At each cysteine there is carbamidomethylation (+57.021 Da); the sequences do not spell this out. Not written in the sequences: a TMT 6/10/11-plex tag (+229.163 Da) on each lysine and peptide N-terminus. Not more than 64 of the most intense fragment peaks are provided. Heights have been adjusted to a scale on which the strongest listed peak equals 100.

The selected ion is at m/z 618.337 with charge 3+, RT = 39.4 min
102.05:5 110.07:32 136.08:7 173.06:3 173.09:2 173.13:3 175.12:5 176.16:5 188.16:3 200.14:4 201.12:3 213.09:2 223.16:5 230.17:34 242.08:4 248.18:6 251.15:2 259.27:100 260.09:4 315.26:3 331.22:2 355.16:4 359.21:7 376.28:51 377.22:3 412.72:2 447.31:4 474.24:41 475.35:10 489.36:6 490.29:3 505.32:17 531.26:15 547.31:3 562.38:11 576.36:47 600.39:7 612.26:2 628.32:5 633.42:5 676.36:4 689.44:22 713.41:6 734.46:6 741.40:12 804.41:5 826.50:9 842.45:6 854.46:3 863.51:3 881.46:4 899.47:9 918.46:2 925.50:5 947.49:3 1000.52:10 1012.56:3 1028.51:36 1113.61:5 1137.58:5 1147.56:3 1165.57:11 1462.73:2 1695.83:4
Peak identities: 376.28 [y(1)+], 576.36 [y(3)+], 230.17 [cleaved tag], 110.07 [immonium H], 689.44 [y(4)+], 505.32 [y(2)+], 826.50 [y(5)+], 359.21 [b(1)+], 102.05 [immonium E], 1113.61 [y(8)+], 881.46 [b(7)-NH3+], 1147.56 [b(9)-NH3+], 1012.56 [y(7)+], 331.22 [a(1)+]
Ranked matches: {"ENGPITGEHIAEK": 0.90}
PTMs: only the fixed ones; Share of listed intensity explained: 37%; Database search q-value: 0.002; Source protein: Transcriptional repressor CcpN (ccpN, O34994); Residues: 19-31; Species: Bacillus subtilis

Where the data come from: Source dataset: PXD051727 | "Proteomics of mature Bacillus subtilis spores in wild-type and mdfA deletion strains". The biological source of the sample is Bacillus subtilis PY79. Recorded for this sample: strain: PY79; material: mature spores; extract: high pH reversed-phase peptide fraction; fraction: 1. Digestion of the proteins employed trypsin. Which instrument? Orbitrap Fusion.